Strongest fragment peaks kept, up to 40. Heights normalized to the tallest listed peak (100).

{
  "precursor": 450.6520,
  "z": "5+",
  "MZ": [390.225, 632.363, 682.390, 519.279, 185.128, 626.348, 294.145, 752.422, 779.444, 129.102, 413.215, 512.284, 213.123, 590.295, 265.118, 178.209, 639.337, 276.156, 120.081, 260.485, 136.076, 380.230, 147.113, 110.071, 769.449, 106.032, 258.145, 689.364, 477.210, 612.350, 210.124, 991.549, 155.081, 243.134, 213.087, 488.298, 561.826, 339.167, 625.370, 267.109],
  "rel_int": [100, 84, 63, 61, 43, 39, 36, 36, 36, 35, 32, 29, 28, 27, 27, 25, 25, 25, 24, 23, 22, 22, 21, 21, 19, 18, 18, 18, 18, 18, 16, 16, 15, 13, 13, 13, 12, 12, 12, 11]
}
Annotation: none
Sequence: unknown
Precursor neutral mass: 2248.224 Da

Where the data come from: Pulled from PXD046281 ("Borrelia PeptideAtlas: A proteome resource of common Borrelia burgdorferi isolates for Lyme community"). The specimen is from Borreliella burgdorferi. Sample details: run type: fraction series; strain: B31-5A4; extract: total proteome, high pH reversed-phase fractionation; fraction: fraction 12.